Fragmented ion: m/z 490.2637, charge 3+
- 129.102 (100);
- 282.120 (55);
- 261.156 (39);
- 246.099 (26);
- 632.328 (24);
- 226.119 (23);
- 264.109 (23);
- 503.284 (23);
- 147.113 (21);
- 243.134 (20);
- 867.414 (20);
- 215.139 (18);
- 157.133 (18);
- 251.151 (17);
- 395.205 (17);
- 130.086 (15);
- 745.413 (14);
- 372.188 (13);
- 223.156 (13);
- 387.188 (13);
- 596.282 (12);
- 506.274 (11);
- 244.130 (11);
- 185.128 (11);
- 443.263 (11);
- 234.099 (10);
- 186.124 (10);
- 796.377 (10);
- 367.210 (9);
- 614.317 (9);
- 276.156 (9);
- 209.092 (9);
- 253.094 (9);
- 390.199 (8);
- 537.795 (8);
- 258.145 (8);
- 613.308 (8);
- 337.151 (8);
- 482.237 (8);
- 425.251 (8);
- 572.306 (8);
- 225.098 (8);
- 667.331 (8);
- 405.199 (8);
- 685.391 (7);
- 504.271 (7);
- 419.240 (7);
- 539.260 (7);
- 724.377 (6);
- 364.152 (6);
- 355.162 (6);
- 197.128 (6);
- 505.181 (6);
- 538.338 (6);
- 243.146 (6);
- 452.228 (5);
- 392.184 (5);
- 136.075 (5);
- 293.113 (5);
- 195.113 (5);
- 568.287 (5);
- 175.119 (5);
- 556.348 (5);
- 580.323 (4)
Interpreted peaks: 129.102: y1-H2O | 130.086: y1-NH3 | 147.113: y1 | 243.146: y2-H2O | 244.130: y2-NH3 | 258.145: internal-LSG | 261.156: y2 | 264.109: b3-H2O | 282.120: b3 | 367.210: a4 | 372.188: y3-H2O | 390.199: y3 | 395.205: b4 | 482.237: b5 | 503.284: y4 | 537.795: y10++ | 539.260: b6 | 568.287: a7 | 596.282: b7 | 614.317: y5-H2O | 632.328: y5 | 724.377: b8 | 745.413: y6
Candidate: GSHLSGGKLELENK
Probability: 99%
Runners-up: none
Molecular formula: C62H105N19O22 | Theoretical neutral mass: 1467.7682 Da | Mass error: +0.8 ppm | Backbone bonds with an ion: 11 of 13 | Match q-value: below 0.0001 | Species: Fusobacterium nucleatum | Stretches of unproven order: G1-H3
Probable co-eluting peptide: IAEYVEEK (2+, m/z 490.75): 185.128: b2 | 276.156: y2 | 405.199: y3 | 504.271: y4 | 667.331: y5 | 796.377: y6 | 867.414: y7

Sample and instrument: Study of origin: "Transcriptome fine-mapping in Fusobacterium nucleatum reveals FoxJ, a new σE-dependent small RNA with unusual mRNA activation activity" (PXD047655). Sample: Fusobacterium nucleatum subsp. nucleatum ATCC 23726. The sample: strain: ATCC 23726; material: cells; genome: NZ_CP028109.1. The proteins underwent trypsin digestion. Precursors were fragmented using HCD; instrument: Orbitrap Fusion.